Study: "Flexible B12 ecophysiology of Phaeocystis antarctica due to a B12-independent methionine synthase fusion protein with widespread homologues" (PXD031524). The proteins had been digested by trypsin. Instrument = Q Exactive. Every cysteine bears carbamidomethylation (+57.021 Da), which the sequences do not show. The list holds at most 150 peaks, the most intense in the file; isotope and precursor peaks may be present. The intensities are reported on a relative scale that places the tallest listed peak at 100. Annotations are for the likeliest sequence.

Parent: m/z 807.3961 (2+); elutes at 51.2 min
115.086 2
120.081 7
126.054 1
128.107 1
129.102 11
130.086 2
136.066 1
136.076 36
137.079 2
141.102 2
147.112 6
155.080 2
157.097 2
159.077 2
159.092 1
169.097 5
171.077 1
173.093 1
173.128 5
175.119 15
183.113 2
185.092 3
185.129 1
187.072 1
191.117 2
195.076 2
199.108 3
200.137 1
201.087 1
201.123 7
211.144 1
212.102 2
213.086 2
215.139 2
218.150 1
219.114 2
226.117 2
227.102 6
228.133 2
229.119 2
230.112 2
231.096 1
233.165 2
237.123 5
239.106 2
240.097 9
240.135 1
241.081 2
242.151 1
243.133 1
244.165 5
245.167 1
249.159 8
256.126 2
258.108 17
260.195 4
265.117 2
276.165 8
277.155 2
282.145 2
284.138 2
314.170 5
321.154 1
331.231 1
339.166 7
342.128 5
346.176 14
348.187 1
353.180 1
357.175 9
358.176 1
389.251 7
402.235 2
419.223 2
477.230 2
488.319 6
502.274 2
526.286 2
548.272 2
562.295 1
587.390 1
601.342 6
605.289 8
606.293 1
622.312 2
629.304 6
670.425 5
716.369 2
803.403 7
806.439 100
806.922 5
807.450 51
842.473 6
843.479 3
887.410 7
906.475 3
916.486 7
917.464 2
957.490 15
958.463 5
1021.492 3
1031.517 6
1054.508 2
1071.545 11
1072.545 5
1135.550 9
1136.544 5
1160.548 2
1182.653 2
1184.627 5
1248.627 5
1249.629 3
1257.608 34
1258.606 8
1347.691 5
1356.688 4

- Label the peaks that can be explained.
  - y1 +R, 175.12
- y5, 502.27
- y6 +V, 601.34
- y7 +D, 716.37
- y8 +S, 803.40
- y9 +L, 916.49
- y10 +D, 1031.52
- y11 +E, 1160.55
- y12 +P, 1257.61
- y12^2+, 629.30
- y13 +V, 1356.69
- b2 +QE, 258.11
- b3 +V, 357.18
- b2-H2O, 240.10
- b2-NH3, 241.08
- b3-H2O, 339.17
- a2, 230.11
- int(VAA), 242.15
- int(PED), 342.13
- b3 isotope, 358.18
- y12 isotope, 1258.61

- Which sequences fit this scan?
  QEVPEDLSDVAANAR [secure]